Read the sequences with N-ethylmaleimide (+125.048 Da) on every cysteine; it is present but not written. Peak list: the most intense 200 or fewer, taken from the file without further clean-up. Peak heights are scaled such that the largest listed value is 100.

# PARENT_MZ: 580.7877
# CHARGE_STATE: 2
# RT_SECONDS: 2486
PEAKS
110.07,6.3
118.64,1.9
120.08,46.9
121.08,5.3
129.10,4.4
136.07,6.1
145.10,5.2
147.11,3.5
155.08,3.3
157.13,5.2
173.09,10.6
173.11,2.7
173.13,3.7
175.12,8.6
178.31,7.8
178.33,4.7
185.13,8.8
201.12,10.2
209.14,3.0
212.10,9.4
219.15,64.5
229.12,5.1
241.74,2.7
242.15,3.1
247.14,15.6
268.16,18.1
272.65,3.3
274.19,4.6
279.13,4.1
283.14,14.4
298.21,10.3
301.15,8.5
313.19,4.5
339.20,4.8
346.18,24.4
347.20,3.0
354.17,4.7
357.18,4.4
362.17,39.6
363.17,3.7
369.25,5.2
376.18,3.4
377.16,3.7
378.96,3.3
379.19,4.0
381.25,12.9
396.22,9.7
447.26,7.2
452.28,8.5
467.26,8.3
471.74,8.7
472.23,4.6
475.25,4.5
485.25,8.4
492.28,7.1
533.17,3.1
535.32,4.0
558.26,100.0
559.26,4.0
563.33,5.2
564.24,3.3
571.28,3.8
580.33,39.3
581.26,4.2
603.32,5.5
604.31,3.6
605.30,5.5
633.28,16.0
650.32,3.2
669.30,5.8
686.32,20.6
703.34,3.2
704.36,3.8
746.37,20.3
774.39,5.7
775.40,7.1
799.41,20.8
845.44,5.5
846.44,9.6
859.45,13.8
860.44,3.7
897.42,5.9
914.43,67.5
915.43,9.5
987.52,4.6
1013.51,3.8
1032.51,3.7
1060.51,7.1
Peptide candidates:
  FVDLQPDGNR [0.99]
PTMs: none; Theoretical neutral mass: 1159.5622 Da; Matched intensity: 52%; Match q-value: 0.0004; Protein match: BY PROTMAP: gi|472583398|gb|EMS21041.1| biotin-[acetyl-CoA-carboxylase] ligase [Rhodosporidium toruloides NP11] gi|647401696|emb|CDR48051.1| RHTO0S16e00188g1_1 [Rhodosporidium toruloides] (FGENESH: predicted gene_9.114, A0A0K3CJR9); Position in protein: 645-654; Protein's organism: Rhodotorula toruloides; Order not fixed by the main ion series: P6-D7, G8-N9
Fragment matches: {"558.26": "y5", "914.43": "y8", "219.15": "a2", "120.08": "imm(F)", "362.17": "b3", "346.18": "y3", "799.41": "y7", "686.32": "y6", "247.14": "b2", "201.12": "int. DL-CO", "915.43": "y8 13C", "175.12": "y1", "447.26": "a4", "669.30": "y6-NH3", "603.32": "b5", "121.08": "imm(F) 13C", "229.12": "int. DL", "339.20": "int. LQP", "475.25": "b4", "357.18": "int. DLQ", "1013.51": "y9", "363.17": "b3 13C", "242.15": "int. LQ"}
Further peaks fit a co-eluting peptide: TAQLIDDEVR, charge 2, m/z 580.30; its peaks: b2 173.09, y2 274.19, b3 301.15, y5 633.28, y6 746.37, y7 859.45, y8 987.52

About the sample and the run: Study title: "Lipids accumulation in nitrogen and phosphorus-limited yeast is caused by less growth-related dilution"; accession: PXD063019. Species in the dataset: Yarrowia lipolytica and Rhodotorula toruloides. Recorded for this sample: strain: IFO0880; material: cells; method: label-free data-dependent acquisition, Orbitrap Fusion Lumos. Peptides were produced with trypsin as the protease. Precursors were fragmented using HCD.